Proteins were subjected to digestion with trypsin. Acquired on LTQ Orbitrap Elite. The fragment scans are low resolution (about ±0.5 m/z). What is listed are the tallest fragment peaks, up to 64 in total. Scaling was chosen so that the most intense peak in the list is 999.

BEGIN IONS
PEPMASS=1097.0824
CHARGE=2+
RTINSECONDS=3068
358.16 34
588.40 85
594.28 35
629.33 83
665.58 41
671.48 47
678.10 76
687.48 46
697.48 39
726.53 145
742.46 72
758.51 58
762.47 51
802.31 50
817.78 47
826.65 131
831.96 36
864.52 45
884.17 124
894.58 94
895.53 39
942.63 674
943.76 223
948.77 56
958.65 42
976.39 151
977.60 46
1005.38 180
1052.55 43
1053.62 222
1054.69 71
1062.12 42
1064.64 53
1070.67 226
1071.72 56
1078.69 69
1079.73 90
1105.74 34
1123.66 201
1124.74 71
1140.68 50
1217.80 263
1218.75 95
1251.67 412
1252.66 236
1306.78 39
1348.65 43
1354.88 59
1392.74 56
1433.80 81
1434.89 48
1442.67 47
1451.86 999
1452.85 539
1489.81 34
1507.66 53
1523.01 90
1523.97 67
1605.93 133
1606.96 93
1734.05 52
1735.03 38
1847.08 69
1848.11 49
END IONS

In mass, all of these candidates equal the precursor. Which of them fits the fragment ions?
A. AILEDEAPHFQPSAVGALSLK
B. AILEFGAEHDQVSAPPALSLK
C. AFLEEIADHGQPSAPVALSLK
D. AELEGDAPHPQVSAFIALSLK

Best fit: A
The number of matched b and y ions is 25 for A, 6 for B, 4 for C and 5 for D.

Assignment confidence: 0.99
Peaks accounted for: {"y6+": 588.40, "b6+": 671.48, "y13++": 678.10, "y7+": 687.48, "y14++": 726.53, "b7+": 742.46, "y8+": 758.51, "y16++": 826.65, "b16++": 831.96, "y17++": 884.17, "y10+": 942.63, "y10+ 13C": 943.76, "b9+": 976.39, "y19++": 1005.38, "y11-NH3+": 1053.62, "y11-NH3+ 13C": 1054.69, "y11+": 1070.67, "y11+ 13C": 1071.72, "b10+": 1123.66, "b10+ 13C": 1124.74, "y12+": 1217.80, "y12+ 13C": 1218.75, "b11+": 1251.67, "b11+ 13C": 1252.66, "b12+": 1348.65, "y13+": 1354.88, "y14-H2O+": 1433.80, "y14+": 1451.86, "y14+ 13C": 1452.85, "b14-NH3+": 1489.81, "y15+": 1523.01, "y15+ 13C": 1523.97, "b15+": 1605.93, "b15+ 13C": 1606.96, "b17+": 1734.05, "b17+ 13C": 1735.03, "b18+": 1847.08, "b18+ 13C": 1848.11}